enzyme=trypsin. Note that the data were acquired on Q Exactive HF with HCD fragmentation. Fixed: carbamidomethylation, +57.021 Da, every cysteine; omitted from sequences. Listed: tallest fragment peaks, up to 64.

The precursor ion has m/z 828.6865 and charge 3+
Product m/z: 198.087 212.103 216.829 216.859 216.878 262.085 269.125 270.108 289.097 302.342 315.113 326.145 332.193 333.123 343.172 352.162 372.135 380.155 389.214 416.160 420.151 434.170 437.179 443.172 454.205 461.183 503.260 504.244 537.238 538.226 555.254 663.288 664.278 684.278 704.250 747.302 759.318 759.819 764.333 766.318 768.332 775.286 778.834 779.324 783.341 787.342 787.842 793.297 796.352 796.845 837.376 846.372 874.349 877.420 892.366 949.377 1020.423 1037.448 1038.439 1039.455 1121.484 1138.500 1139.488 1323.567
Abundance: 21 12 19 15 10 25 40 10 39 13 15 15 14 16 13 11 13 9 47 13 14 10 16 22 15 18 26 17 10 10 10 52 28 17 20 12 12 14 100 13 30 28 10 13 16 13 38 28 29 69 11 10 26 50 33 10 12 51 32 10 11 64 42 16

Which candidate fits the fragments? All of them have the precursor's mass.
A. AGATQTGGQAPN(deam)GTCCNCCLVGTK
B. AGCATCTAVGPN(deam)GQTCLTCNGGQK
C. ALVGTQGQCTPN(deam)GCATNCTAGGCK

B fits best.

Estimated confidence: 95%
Assignments:
y7	764.333
y15++	796.845
y10	1138.500
y6	663.288
y9	1037.448
y8	877.420
y4	389.214
b3	289.097
y15-H2O++	787.842
b9	892.366
y14++	768.332
b8	793.297
b8-H2O	775.286
y5	503.260
b9-H2O	874.349
internal TC	262.085
b5-H2O	443.172
b7-H2O	704.250
b5	461.183
y12	1323.567
internal CAT	333.123
internal CAT-H2O	315.113
y14-NH3++	759.819
y3	332.193
y9-NH3	1020.423
y14-H2O++	759.318
y7-NH3	747.302
y10-NH3	1121.484
y16-H2O++	837.376
b10	949.377
internal GPN(deam)	270.108
internal ATCT	434.170
y16++	846.372